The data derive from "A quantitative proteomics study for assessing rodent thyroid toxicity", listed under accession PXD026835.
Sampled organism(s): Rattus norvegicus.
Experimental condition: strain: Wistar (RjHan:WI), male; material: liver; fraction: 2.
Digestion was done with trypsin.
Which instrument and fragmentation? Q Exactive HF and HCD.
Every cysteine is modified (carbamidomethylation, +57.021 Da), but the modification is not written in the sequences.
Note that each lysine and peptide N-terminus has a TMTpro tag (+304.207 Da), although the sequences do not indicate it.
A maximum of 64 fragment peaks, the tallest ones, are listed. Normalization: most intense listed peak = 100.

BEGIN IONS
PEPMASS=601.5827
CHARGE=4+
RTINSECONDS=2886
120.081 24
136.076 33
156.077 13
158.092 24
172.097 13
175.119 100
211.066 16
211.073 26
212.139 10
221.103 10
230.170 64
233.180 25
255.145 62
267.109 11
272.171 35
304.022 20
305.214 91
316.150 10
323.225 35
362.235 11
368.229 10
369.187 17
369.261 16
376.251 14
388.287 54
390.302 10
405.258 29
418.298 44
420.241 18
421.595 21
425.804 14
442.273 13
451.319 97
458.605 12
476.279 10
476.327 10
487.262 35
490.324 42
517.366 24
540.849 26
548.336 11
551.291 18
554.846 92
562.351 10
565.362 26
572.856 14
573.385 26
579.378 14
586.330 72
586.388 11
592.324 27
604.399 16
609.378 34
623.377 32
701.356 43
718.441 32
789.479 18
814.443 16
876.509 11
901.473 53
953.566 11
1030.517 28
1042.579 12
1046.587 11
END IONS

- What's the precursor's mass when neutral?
  Result 2402.302 Da; calc: (m/z − 1.00728) × 4.

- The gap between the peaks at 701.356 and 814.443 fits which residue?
  The gap is 113.087, which matches leucine or isoleucine (L/I), residue mass 113.084.

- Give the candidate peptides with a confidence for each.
  KIEEHQESLDVTNPR
Est. probability: 99%

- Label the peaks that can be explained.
  158.092 is y(1)-NH3 | 175.119 is y(1) | 255.145 is y(2)-NH3 | 272.171 is y(2) | 305.214 is intact tag | 316.150 is internal SLD | 369.187 is y(3)-NH3 | 369.261 is b(1)++ | 425.804 is b(2)++ | 458.605 is b(6)+++ | 487.262 is y(4) | 490.324 is b(3)++ | 554.846 is b(4)++ | 586.330 is y(5) | 623.377 is b(5)++ | 701.356 is y(6) | 814.443 is y(7) | 901.473 is y(8) | 1030.517 is y(9)

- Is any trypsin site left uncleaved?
  It contains 1, located after K1.

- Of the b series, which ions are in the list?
  b1, b2, b3, b4, b5 and b6.

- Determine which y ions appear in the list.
  y1, y2, y4, y5, y6, y7, y8 and y9.